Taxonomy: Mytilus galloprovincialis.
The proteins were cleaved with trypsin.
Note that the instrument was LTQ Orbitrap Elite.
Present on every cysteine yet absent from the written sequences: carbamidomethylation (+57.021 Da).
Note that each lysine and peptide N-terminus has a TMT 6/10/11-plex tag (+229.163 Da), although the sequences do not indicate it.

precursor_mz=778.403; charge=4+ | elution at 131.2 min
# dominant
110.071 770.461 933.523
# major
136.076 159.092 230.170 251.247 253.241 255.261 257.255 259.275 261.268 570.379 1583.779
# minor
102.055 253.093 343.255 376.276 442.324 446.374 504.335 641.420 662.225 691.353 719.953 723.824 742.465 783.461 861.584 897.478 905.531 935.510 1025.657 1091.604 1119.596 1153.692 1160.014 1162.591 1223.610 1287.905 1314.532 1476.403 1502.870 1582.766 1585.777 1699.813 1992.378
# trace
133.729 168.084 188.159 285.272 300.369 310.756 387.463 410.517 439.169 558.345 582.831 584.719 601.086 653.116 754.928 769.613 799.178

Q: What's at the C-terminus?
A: K, lysine.

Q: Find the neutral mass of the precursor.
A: Take the m/z, subtract 1.00728, multiply what remains by 4, and you get 3109.583 Da.

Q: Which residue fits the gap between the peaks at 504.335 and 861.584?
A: The spacing comes out at 357.249. That corresponds to lysine (K) with a TMT 6/10/11-plex tag, residue mass 357.258.

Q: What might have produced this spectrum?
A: LVQAEYWHDPMNEDEYKQK - secure

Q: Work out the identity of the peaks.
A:
ion	m/z
y1	376.276
y2	504.335
y3	861.584
y5	1153.692
b1	343.255
b2	442.324
b3	570.379
b4	641.420
b5	770.461
b6	933.523
b7	1119.596
b11-NH3	1582.766
a5	742.465
a6	905.531
a7	1091.604
internal HD	253.093
internal WHD	439.169
Imm-E	102.055
Imm-H	110.071
Imm-Y	136.076
Imm-W	159.092
cleaved tag	230.170

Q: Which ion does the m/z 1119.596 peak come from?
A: Peak m/z 1119.596 -> b7: the first 7 residues (LVQAEYW), charge 1+.

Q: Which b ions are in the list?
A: b1, b2, b3, b4, b5, b6 and b7.

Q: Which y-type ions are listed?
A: y1, y2, y3 and y5.